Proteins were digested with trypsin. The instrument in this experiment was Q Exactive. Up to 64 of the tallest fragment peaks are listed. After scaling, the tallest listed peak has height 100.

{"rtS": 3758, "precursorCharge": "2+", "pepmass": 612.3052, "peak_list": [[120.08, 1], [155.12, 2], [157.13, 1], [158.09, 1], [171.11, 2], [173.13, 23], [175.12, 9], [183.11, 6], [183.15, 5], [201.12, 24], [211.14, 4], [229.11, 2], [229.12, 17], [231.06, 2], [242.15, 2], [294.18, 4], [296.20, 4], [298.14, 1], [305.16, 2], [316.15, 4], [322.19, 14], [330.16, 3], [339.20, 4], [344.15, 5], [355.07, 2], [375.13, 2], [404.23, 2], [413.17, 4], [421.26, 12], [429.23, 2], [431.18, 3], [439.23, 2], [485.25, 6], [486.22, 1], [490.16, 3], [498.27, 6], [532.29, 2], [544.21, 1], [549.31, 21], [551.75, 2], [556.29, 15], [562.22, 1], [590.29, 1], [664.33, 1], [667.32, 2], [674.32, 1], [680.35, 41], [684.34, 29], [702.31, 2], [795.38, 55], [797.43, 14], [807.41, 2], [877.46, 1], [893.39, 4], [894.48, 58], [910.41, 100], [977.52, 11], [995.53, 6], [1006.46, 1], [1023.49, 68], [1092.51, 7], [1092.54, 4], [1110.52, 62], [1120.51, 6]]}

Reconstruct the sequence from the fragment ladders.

A precursor at m/z 612.3052 with charge 2+ means a neutral mass of 1222.596 Da.

y ions, from the C-terminus, starting at water plus a proton (19.018):
y1 175.12: +156.10 = R
y2 322.19: +147.07 = F
y3 421.26: +99.07 = V
y4 549.31: +128.05 = Q
y5 680.35: +131.04 = M
y6 795.38: +115.03 = D
y7 910.41: +115.03 = D
y8 1023.49: +113.08 = L/I
y9 1110.52: +87.03 = S
MH+ minus the last y ion: 113.08 = L/I

b ladder, read from the N-terminal end, beginning with a proton (1.007):
b2 201.12: +200.11 = a gap that could be L/I + S, or T + V
b4 429.23: +228.11 = a gap that could be D + L/I, or E + V, or M + P

The spectrum is assigned to LSLDDMQVFR, calculated mass 1222.602 Da. Telling L from I takes more than these masses.

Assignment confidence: 99%
Marked peaks: {"y(1) +R": 175.12, "y(2) +F": 322.19, "y(3) +V": 421.26, "y(4) +Q": 549.31, "y(5) +M": 680.35, "y(6) +D": 795.38, "y(7) +D": 910.41, "y(8) +L": 1023.49, "y(9) +S": 1110.52, "b(2) +LS": 201.12, "b(4) +LD": 429.23, "y(1)-NH3": 158.09, "y(2)-NH3": 305.16, "y(3)-NH3": 404.23, "y(4)-NH3": 532.29, "y(7)-NH3": 893.39, "y(8)-NH3": 1006.46, "y(9)-H2O": 1092.51, "b(2)-H2O": 183.11, "b(3)-H2O": 296.20, "a(2)": 173.13, "int. DD": 231.06, "int. SLD-H2O": 298.14, "int. SLD": 316.15, "int. LDD": 344.15, "int. DMQ": 375.13, "int. SLDD": 431.18, "int. DDMQ": 490.16, "imm(F)": 120.08}
Probably co-isolated: LDTPLQAYFR [z=2] - b(2) 229.12, b(3) 330.16, y(3) 485.25, y(4) 556.29, y(5) 684.34, y(6) 797.43, y(7) 894.48, y(8) 995.53